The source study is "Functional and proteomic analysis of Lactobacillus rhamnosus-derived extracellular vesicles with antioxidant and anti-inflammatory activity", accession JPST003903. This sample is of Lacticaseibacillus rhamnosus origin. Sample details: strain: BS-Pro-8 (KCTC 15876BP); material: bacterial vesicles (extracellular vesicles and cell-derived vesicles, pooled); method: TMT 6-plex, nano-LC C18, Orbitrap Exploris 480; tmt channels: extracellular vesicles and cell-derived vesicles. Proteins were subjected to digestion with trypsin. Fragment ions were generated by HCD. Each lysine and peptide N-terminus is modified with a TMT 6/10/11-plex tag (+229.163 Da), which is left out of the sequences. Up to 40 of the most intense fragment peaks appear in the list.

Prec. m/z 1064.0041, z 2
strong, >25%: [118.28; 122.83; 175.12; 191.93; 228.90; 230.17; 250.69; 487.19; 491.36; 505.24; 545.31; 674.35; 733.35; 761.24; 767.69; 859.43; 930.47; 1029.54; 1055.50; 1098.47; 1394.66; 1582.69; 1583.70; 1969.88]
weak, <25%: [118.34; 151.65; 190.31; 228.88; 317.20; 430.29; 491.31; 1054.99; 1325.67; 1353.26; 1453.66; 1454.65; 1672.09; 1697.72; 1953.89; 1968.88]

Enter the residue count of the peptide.
17 amino acid residues.

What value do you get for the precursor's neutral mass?
2125.994 Da; that is (m/z − 1.00728) times 2.

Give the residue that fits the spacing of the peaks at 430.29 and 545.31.
gap=115.02; residue=aspartate (D); residue mass=115.03

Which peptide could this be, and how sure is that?
SLDEGQAVSYDVEQSDR
Reliability: very high
Could also be: none in contention

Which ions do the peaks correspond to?
545.31,b3
175.12,y1
733.35,y6
1055.50,parent-NH3^2+
930.47,b7
230.17,intact tag
1394.66,b11
1029.54,b8
674.35,b4
859.43,b6
505.24,y4
1582.69,y14
1098.47,y9
430.29,b2
1454.65,y13 isotope
317.20,b1
1453.66,y13
1697.72,y15